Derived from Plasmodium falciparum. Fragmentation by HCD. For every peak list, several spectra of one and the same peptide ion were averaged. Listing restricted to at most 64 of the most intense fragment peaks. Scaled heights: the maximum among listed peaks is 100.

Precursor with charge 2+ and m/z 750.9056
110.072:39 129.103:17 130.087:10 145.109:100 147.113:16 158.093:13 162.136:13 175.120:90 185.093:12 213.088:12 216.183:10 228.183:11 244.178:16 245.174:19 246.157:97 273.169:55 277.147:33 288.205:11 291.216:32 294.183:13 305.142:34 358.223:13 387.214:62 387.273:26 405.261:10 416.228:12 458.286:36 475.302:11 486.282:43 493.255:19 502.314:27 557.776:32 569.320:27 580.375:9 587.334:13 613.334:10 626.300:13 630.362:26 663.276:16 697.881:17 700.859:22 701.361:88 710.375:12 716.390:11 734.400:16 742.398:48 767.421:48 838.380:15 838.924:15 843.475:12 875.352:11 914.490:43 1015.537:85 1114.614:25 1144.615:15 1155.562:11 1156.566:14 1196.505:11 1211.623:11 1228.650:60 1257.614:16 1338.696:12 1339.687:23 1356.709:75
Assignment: [iTRAQ4plex]-QNVTFHNEVLR (confidence 0.99)
Modifications: an iTRAQ 4-plex tag on the N-terminus
Molecular formula: C63[13C]3H105N20[15N]O19
Calculated monoisotopic mass: 1499.7967 Da
Explained intensity: 55%
Backbone bonds with an ion: 10 of 10
Order taken from the database: none
Fragment annotation: 110.07: Imm-H, 145.11: whole tag, 158.09: y1-NH3, 175.12: y1, 245.17: a1, 273.17: b1, 288.21: y2, 387.21: b2, 387.27: y3, 458.29: a3, 486.28: b3, 493.26: b7²⁺, 557.78: b8²⁺, 569.32: b4-H2O, 587.33: b4, 613.33: y5-NH3, 630.36: y5, 716.39: b5-H2O, 734.40: b5, 742.40: prec-NH3²⁺, 767.42: y6, 914.49: y7, 1015.54: y8, 1114.61: y9, 1211.62: y10-NH3, 1228.65: y10